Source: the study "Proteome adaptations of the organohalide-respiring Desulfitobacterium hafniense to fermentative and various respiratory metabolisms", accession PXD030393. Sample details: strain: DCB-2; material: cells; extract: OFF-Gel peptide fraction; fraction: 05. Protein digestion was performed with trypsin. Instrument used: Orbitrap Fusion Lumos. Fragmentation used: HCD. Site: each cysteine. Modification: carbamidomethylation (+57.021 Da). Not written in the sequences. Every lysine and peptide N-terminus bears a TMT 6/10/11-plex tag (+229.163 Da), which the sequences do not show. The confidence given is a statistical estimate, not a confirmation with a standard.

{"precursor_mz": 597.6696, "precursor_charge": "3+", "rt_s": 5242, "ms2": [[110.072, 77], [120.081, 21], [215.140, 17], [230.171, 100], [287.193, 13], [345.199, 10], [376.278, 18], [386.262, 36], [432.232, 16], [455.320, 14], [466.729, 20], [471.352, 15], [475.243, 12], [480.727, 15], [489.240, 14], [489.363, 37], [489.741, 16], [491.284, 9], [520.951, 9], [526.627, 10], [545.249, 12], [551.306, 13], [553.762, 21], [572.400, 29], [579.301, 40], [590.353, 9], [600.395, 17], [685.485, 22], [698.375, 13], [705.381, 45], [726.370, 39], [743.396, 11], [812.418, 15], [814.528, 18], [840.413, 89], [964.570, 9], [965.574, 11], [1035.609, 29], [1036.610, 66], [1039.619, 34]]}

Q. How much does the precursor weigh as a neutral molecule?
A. 1789.987 Da, i.e. (m/z − 1.00728) × 3.

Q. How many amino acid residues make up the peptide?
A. Its length is 11 residues.

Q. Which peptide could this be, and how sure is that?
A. DSFFNHEIKPV
Match probability: 99%

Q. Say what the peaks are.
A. {"y2 +PV": 215.140, "y3 +K": 572.400, "y4 +I": 685.485, "y5 +E": 814.528, "b1 +D": 345.199, "b2 +S": 432.232, "b3 +F": 579.301, "b4 +F": 726.370, "b5 +N": 840.413, "b6++ +H": 489.240, "b7++ +E": 553.762, "b6-NH3++": 480.727, "b7-NH3++": 545.249, "a3": 551.306, "a4": 698.375, "a5": 812.418, "internal-KP": 455.320, "internal-IK": 471.352, "internal-EIK": 600.395, "Imm-H": 110.072, "Imm-F": 120.081, "tag ion": 230.171, "b6++ iso1": 489.741}

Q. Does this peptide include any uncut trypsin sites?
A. There are none.

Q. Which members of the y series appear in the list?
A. y2, y3, y4 and y5.

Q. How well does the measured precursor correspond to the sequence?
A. The deviation from the calculated m/z of 597.6662 is +5.6 ppm.